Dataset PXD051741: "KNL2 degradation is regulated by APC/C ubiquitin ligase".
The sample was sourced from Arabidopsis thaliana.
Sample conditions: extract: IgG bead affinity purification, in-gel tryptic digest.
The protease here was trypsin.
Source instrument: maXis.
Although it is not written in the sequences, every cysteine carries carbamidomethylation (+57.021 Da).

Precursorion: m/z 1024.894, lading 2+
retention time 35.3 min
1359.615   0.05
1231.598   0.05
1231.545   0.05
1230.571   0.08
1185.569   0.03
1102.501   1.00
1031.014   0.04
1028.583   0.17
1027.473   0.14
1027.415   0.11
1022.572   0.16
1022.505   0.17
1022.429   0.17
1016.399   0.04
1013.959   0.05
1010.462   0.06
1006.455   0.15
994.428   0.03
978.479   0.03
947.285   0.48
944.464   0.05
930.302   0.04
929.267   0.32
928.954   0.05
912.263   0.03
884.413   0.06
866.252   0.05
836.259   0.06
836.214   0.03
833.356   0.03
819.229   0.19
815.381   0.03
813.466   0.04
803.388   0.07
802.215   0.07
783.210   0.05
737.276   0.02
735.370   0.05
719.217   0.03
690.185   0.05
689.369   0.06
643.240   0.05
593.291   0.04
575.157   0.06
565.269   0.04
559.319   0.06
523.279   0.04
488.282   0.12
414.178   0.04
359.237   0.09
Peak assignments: y3+ at 359.237, y4+ at 488.282, y5+ at 559.319, b5+ at 575.157, b6+ at 690.185, y7+ at 803.388, b7+ at 819.229, b8-H2O+ at 929.267, b8+ at 947.285, y10+ at 1102.501
Suggested sequence: DNDDDDEQPDSDEAELAR
How sure: 0.90
Modifications: none
Measured neutral mass: 2047.773 Da
Stretches of unproven order: D1-D5, P9-S11, D12-E13, L16-R18